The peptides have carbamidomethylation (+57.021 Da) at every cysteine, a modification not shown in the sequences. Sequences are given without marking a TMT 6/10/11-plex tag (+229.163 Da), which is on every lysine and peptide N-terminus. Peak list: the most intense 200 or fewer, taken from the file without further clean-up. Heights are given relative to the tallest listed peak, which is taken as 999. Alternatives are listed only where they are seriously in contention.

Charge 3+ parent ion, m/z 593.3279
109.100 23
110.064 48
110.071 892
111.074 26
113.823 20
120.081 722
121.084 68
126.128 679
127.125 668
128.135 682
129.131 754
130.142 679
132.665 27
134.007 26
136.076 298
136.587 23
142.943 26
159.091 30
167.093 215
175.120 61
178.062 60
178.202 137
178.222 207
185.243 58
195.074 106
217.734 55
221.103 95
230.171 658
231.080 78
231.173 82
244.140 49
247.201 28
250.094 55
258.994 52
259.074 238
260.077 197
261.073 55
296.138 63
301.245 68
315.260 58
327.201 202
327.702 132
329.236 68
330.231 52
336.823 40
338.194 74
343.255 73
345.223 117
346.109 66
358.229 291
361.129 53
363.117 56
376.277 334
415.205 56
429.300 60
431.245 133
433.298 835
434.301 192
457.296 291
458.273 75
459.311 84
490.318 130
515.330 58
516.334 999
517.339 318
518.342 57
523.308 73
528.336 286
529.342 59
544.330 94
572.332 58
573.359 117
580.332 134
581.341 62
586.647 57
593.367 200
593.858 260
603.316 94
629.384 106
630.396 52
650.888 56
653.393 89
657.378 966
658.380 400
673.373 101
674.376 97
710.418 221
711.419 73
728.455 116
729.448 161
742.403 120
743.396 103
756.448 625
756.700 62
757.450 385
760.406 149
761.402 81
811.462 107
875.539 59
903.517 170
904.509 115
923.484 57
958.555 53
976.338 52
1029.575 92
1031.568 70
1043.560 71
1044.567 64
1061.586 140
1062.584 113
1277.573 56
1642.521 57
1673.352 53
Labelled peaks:
376.277: y1+
433.298: y2+
580.332: y3+
358.229: b1+
457.296: b2+
528.336: b3+
657.378: b4+
756.448: b5+
903.517: b6+
1061.586: b8+
516.334: y3-CH4SO+
653.393: y4-CH4SO+
710.418: y5-CH4SO+
811.462: y6-CH4SO+
330.231: a1+
429.300: a2+
629.384: a4+
728.455: a5+
296.138: TGH internal
110.071: imm H
120.081: imm F
230.171: whole tag
126.128: reporter ion
127.125: reporter ion
128.135: reporter ion
129.131: reporter ion
130.142: reporter ion
111.074: imm H isotope
121.084: imm F isotope
231.173: whole tag isotope
434.301: y2+ isotope
517.339: y3-CH4SO+ isotope
518.342: y3-CH4SO+ 2nd isotope
529.342: b3+ isotope
581.341: y3+ isotope
658.380: b4+ isotope
711.419: y5-CH4SO+ isotope
757.450: b5+ isotope
1062.584: b8+ isotope
Possible identities:
1) QVAEVFTGHM(ox)GK 99%
Chemical formula: C73[13C]8H130N18[15N]2O22S
Error: +1.1 ppm
Explained intensity: 67%
Bonds covered: 10 of 11
Species: Mus musculus
Observed mass: 1776.962 Da
Cleavage: one end was not made by the enzyme
Residues the ladder does not order: T7-G8

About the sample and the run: The sample comes from Mus musculus. Experimental condition: run type: fraction series; material: tibialis anterior muscle. Proteins were cut into peptides with trypsin. Instrument: LTQ Orbitrap Elite, HCD.